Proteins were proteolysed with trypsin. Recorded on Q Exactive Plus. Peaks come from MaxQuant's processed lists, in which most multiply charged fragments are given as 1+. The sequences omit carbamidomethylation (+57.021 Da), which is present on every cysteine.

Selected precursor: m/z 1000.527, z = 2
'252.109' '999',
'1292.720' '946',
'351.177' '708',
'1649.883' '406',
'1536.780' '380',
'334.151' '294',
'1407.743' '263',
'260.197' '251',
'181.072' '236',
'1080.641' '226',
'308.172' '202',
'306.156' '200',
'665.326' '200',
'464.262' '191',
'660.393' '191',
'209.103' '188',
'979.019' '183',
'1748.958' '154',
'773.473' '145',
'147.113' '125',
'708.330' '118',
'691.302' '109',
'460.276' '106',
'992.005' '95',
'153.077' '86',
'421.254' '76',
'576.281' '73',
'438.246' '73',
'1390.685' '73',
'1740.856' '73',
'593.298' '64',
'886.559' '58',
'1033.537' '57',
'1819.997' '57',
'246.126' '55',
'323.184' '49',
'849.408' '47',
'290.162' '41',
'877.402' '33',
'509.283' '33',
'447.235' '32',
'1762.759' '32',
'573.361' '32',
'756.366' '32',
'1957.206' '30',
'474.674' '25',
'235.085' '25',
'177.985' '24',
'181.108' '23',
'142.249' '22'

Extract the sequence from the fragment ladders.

From precursor m/z 1000.527 and charge 2+, the neutral mass comes to 1999.039 Da.

Here is the y series, read from the C-terminus and starting from water plus a proton (19.018):
y1 147.113: +128.095 = K
y2 260.197: +113.084 = L/I
y4 460.276: +200.079 = a gap (could be A + E, in either order)
y5 573.361: +113.085 = L/I
y6 660.393: +87.032 = S
y7 773.473: +113.080 = L/I
y8 886.559: +113.086 = L/I
y10 1080.641: +194.082 = a gap (could be G + H, in either order)
y12 1292.720: +212.079 = a gap (could be D + P, in either order)
y13 1407.743: +115.023 = D
y14 1536.780: +129.037 = E
y15 1649.883: +113.103 = L/I
y16 1748.958: +99.075 = V
y17 1819.997: +71.039 = A
From the last y ion to the intact peptide (MH+): 180.05 = H with the terminal +43.01

b-ion ladder, read starting at the N-terminus, from a single proton (1.007):
b1 181.072: +180.065 = H with the terminal +43.01
b2 252.109: +71.037 = A
b3 351.177: +99.068 = V
b4 464.262: +113.085 = L/I
b5 593.298: +129.036 = E
b6 708.330: +115.032 = D
b ion 1740.856: +1032.526 = a gap, not read here
Last b ion to MH+ minus water: 241.18 = a gap (could be K + L/I, in either order)

What the steps support is (carb)-HAVLED{212.079}{194.082}LLSL{200.079}LK; they leave the rest open. I and L are not distinguished.

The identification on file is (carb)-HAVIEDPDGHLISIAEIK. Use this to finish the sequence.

212.079: PD, 212.080 by calculation
194.082: GH, 194.080 by calculation
200.079: AE, 200.080 by calculation
Total: 1999.037 Da calculated, 1999.039 Da from the precursor.

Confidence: high
Annotation: 147.113: y1, 260.197: y2, 460.276: y4, 573.361: y5, 660.393: y6, 773.473: y7, 886.559: y8, 1080.641: y10, 1292.720: y12, 1407.743: y13, 1536.780: y14, 1649.883: y15, 1748.958: y16, 1819.997: y17, 181.072: b1, 252.109: b2, 351.177: b3, 464.262: b4, 593.298: b5, 708.330: b6, 1740.856: b16, 153.077: a1, 323.184: a3, 992.005: parent-NH3++, 308.172: int(GHL), 421.254: int(GHLI)